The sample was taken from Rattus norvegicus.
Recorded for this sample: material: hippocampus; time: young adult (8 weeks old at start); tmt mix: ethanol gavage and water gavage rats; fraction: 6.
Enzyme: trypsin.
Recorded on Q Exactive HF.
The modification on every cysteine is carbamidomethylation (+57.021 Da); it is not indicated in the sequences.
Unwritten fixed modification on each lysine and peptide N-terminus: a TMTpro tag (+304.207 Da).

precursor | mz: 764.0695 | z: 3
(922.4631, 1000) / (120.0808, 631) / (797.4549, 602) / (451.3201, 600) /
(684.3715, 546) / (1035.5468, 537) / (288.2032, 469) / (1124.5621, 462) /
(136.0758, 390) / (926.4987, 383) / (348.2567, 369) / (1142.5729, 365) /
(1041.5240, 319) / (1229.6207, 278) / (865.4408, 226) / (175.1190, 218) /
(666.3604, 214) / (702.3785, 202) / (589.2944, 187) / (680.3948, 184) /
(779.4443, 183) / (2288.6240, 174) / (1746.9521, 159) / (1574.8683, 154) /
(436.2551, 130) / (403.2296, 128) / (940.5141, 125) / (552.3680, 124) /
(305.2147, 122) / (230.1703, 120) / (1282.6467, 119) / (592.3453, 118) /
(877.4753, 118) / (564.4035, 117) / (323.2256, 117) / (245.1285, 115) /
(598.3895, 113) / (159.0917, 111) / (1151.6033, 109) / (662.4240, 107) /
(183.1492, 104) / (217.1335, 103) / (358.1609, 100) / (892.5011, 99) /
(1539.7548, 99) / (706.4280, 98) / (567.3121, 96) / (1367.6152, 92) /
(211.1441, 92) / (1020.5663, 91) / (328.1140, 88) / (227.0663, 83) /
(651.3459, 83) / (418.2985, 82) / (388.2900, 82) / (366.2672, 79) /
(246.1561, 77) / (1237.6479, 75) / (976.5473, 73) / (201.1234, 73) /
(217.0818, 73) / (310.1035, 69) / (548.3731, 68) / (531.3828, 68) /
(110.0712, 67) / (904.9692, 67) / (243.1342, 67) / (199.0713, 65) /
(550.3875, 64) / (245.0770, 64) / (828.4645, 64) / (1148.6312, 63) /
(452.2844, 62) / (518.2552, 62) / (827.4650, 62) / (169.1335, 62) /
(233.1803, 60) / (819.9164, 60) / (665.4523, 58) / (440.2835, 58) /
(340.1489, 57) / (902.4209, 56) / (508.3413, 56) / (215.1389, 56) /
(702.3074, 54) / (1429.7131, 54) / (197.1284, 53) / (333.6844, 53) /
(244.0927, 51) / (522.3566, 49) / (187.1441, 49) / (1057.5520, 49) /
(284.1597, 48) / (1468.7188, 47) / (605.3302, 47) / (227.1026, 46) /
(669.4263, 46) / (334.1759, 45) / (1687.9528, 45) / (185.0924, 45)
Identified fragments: 922.4631 -> y8, 120.0808 -> immonium F, 797.4549 -> b4, 684.3715 -> b3, 1035.5468 -> y9, 288.2032 -> y2, 1124.5621 -> b7-H2O, 136.0758 -> immonium Y, 926.4987 -> b5, 1142.5729 -> b7, 1041.5240 -> b6, 865.4408 -> y7, 175.1190 -> y1, 666.3604 -> b3-H2O, 702.3785 -> y6, 589.2944 -> y5, 779.4443 -> b4-H2O, 436.2551 -> b1, 403.2296 -> y3, 305.2147 -> whole tag, 358.1609 -> int. LED, 227.0663 -> int. ED-H2O, 1237.6479 -> b8-H2O, 217.0818 -> int. DT, 243.1342 -> int. LE, 199.0713 -> int. DT-H2O, 245.0770 -> int. ED, 1148.6312 -> y10, 518.2552 -> y4, 340.1489 -> int. LED-H2O, 215.1389 -> int. TL, 197.1284 -> int. TL-H2O, 187.1441 -> int. TL-CO, 334.1759 -> int. LGY
First choice: MFTLEDTLLGYIADDLR (99%)
Precursor error: -0.9 ppm | Organism: Rattus norvegicus | Neutral mass: 2289.187 Da | Residues whose order the peaks leave open: F2-T3